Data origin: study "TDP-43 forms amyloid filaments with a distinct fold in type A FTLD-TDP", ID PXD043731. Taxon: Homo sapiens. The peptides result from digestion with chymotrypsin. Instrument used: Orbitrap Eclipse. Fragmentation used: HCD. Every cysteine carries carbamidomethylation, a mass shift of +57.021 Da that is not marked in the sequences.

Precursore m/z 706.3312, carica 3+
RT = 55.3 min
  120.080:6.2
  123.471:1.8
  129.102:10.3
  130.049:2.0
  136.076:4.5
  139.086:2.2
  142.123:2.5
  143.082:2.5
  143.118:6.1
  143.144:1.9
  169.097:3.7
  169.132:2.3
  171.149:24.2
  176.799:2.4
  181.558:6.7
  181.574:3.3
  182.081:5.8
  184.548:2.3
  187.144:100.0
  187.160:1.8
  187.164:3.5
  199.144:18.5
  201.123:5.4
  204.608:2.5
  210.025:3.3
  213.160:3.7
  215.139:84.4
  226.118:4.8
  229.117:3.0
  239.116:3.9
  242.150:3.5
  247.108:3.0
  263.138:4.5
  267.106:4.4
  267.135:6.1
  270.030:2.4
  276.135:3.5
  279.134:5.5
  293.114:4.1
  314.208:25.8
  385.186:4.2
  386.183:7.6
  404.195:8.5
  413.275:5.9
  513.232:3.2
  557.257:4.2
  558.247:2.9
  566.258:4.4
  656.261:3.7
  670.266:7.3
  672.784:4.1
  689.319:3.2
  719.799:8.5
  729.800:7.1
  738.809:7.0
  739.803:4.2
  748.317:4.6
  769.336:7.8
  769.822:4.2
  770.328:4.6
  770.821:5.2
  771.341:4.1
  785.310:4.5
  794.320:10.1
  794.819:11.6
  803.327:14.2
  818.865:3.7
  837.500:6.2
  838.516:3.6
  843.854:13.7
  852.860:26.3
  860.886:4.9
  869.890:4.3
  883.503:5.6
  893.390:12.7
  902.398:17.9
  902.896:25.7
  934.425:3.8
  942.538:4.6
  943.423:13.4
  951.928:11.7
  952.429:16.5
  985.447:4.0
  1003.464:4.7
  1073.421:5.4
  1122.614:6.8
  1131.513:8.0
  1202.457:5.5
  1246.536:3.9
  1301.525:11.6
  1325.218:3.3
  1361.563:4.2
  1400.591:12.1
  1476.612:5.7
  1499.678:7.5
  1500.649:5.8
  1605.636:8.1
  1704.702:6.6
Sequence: TLVVVEDDDQGREQEHTF - 0.99
Chemical formula: C89H137N25O35; Calculated monoisotopic mass: 2115.9709 Da; Precursor mass error: +0.4 ppm; Intensity explained: 67%; Bond coverage: 11 of 17; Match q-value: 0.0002; Protein: Band 4.1-like protein 4B (EPB41L4B, Q9H329); Protein's organism: Homo sapiens; Measured neutral mass: 2115.972 Da; Order taken from the database: T1-L2, G11-E15, T17-F18
Peak annotations: 120.080 imm(F); 171.149 int(VV-CO); 187.144 a2; 199.144 int(VV); 201.123 int(VE-CO); 213.160 int(LV); 215.139 b2; 229.117 int(VE); 239.116 int(HT); 267.135 y2; 314.208 b3; 386.183 y3-H2O; 404.195 y3; 413.275 b4; 557.257 y9-H2O 2+; 566.258 y9 2+; 672.784 y11-NH3 2+; 729.800 y12-H2O 2+; 738.809 y12 2+; 794.320 y13-H2O 2+; 794.819 y13-NH3 2+; 803.327 y13 2+; 843.854 y14-H2O 2+; 852.860 y14 2+; 893.390 y15-H2O 2+; 902.398 y15 2+; 902.896 y15 2+ isotope; 943.423 y16-NH3 2+; 951.928 y16 2+; 952.429 y16 2+ isotope; 985.447 y8-H2O; 1003.464 y8; 1131.513 y9; 1246.536 y10; 1361.563 y11; 1476.612 y12; 1605.636 y13; 1704.702 y14